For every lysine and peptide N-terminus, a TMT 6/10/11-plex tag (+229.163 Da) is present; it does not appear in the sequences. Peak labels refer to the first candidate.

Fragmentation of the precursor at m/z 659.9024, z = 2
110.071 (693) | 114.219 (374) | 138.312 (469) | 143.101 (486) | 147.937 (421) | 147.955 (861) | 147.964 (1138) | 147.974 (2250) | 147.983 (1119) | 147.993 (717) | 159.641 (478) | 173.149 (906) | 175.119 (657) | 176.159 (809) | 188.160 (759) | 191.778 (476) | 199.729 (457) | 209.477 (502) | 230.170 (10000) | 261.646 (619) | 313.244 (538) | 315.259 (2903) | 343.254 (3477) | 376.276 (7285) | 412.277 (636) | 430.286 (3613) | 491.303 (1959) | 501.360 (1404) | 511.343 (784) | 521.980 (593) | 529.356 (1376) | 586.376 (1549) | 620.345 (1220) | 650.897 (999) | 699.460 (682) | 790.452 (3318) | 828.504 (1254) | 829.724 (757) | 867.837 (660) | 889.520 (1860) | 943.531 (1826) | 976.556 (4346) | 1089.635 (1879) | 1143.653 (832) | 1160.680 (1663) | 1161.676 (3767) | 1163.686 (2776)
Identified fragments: y(1) (376.276) | y(2) (491.303) | y(3) (620.345) | y(5) (790.452) | y(6) (889.520) | y(7) (976.556) | b(1) (343.254) | b(2) (430.286) | b(3) (529.356) | b(4) (586.376) | b(5) (699.460) | b(6) (828.504) | b(7) (943.531) | b(2)-H2O (412.277) | b(3)-H2O (511.343) | a(1) (315.259) | a(3) (501.360) | prec-H2O^2 (650.897) | cleaved tag (230.170)
Top candidate: LSVGLEDK, 0.99
Modifications: only the fixed ones; Formula: C53[13C]8H105N11[15N]2O18; Explained intensity: 65%

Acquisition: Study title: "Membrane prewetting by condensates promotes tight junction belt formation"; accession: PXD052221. The sample was prepared from Canis lupus familiaris. Experimental condition: strain: MDCK-II. The protease used was trypsin. The experiment used Orbitrap Fusion Lumos as its mass spectrometer.